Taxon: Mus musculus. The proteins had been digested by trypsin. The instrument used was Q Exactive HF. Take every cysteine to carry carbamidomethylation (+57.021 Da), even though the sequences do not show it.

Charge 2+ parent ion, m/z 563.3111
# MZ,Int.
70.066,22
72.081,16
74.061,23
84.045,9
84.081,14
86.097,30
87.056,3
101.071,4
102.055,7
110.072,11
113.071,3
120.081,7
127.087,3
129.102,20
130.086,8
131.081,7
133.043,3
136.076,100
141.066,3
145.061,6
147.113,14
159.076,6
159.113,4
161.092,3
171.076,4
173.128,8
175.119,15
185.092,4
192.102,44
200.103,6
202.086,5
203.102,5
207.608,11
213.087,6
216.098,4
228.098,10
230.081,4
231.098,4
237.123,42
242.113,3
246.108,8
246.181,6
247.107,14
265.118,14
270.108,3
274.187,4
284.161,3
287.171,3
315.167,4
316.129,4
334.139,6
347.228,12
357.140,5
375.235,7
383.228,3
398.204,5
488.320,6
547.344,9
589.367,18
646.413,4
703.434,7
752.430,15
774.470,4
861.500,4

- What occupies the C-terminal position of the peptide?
  Lysine, symbol K.

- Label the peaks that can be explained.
  147.113 y1 +K; 246.181 y2 +V; 347.228 y3 +T; 547.344 y5 +SI; 646.413 y6 +V; 703.434 y7 +G; 774.470 y8 +A; 861.500 y9 +S; 265.118 b2 +YT; 129.102 y1-H2O; 130.086 y1-NH3; 247.107 b2-H2O; 334.139 b3-H2O; 237.123 a2; 131.081 int SA-CO; 141.066 int SA-H2O; 159.076 int SA; 216.098 int SAG; 315.167 int SAGV; 72.081 V immonium; 74.061 T immonium; 84.081 K-NH3 immonium; 86.097 L/I immonium; 136.076 Y immonium

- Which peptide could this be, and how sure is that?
  YTSAGVSITVK
Estimated confidence: very high

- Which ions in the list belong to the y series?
  y1, y2, y3, y5, y6, y7, y8 and y9.

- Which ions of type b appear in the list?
  b2.

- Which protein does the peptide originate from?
  High affinity immunoglobulin gamma Fc receptor I (Fcgr1, P26151), residues 185 to 195.